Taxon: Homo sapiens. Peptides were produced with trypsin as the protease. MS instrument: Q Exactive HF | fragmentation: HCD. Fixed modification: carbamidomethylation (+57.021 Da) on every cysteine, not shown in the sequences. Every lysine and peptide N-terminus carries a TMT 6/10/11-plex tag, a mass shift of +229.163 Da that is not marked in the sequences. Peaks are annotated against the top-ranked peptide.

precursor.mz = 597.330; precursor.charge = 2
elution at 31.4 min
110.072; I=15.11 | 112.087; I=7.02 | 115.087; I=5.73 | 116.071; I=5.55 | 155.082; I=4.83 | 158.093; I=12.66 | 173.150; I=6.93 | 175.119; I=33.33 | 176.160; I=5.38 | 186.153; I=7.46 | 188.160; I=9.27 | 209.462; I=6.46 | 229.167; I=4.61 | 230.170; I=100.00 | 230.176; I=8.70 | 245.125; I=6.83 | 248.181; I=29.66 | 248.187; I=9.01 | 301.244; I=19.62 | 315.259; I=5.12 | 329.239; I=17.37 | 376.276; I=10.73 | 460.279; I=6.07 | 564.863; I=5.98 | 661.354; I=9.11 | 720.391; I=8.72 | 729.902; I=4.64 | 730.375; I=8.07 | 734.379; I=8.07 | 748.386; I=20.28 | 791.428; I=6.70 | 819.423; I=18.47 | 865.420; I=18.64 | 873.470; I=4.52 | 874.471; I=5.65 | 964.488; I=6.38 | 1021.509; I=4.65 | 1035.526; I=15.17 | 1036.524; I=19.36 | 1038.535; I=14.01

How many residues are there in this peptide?
Residue count: 10.

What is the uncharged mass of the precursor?
Multiplying (m/z − 1.00728) by 2 gives a neutral mass of 1192.645 Da.

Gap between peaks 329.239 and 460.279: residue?
The separation is 131.040, consistent with methionine (M) at residue mass 131.040.

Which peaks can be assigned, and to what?
- y1, 175.12
- y8, 734.38
- y9, 865.42
- b1, 329.24
- b2, 460.28
- b5, 661.35
- b6, 748.39
- b7, 819.42
- y1-NH3, 158.09
- y2-NH3, 245.13
- b6-H2O, 730.38
- a1, 301.24
- a6, 720.39
- a7, 791.43
- imm R-NH3, 112.09
- cleaved tag, 230.17

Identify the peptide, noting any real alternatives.
VMGSGSALSR (confidence 99%)

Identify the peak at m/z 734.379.
The signal at m/z 734.379 corresponds to y8, namely the last 8 residues (GSGSALSR), charge 1+.

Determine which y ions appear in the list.
y1, y8 and y9.

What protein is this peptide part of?
Sedoheptulokinase (SHPK, Q9UHJ6), residues 427 to 436.

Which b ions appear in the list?
b1, b2, b5, b6 and b7.